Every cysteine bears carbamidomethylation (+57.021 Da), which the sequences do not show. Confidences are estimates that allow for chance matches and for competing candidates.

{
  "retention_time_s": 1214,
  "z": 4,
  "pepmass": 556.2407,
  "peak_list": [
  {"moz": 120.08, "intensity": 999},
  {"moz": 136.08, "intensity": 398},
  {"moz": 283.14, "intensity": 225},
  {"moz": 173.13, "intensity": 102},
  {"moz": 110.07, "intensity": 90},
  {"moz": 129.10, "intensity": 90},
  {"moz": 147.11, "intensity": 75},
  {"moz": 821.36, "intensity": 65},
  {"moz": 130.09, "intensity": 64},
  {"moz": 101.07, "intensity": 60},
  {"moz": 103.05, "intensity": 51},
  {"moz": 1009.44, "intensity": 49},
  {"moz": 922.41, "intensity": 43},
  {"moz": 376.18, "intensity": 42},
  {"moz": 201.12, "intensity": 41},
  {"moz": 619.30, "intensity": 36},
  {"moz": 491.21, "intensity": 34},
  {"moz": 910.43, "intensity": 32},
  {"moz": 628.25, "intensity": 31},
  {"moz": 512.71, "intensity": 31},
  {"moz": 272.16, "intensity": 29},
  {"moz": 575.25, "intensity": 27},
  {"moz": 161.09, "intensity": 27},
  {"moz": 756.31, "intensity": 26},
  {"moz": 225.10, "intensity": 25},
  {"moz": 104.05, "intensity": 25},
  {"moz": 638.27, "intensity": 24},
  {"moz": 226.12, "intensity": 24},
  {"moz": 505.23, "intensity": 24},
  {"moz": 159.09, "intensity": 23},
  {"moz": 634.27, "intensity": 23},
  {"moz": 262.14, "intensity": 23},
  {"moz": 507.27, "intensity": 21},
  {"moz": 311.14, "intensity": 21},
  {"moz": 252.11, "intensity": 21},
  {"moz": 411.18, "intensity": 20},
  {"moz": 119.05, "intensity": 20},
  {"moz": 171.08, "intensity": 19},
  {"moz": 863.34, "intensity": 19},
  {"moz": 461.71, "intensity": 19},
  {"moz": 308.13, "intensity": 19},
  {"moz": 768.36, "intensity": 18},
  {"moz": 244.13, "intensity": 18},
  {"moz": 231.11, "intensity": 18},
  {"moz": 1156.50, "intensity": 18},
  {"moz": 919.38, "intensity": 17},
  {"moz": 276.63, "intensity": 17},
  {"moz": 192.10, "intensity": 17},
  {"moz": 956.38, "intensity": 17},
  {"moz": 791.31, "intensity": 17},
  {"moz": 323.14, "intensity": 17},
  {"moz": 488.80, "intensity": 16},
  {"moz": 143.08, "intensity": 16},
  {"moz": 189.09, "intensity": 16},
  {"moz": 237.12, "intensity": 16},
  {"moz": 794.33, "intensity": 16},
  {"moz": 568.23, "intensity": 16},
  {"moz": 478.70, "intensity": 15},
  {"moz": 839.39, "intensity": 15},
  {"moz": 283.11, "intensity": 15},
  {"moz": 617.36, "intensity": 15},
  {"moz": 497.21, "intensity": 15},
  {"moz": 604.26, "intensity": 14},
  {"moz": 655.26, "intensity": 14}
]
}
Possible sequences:
- FYTSHNGMQFSTSDKDNDK | 0.99
Elemental formula: C94H136N26O35S | Explained intensity: 76% | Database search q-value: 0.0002 | Observed mass: 2220.934 Da | Order not fixed by the main ion series: F1-Y2, H5-Q9, S13-D14
Identified fragments: 101.07 [Q immonium], 104.05 [M immonium], 110.07 [H immonium], 120.08 [F immonium], 129.10 [y1-18], 130.09 [y1-17], 136.08 [Y immonium], 147.11 [y1], 161.09 [internal TS-28], 171.08 [internal TS-18], 189.09 [internal TS], 225.10 [internal SH], 244.13 [y2-18], 252.11 [internal HN], 262.14 [y2], 283.14 [a2], 311.14 [b2], 376.18 [y3], 411.18 [y7(2+)], 461.71 [y8(2+)], 491.21 [y4], 505.23 [y9(2+)], 575.25 [y15(3+)], 604.26 [y16(3+)], 619.30 [y5], 634.27 [y11-17(2+)], 821.36 [y7], 922.41 [y8], 1009.44 [y9], 1156.50 [y10]

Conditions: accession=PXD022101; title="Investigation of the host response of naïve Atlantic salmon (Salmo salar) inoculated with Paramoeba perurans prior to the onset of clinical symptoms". Sample: Salmo salar. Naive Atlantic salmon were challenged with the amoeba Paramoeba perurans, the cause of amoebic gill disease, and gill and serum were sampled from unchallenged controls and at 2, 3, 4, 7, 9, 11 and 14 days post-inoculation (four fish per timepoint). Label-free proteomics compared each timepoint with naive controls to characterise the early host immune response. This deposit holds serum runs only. Experimental condition: material: blood serum. enzyme=trypsin. Acquisition: HCD on Q Exactive.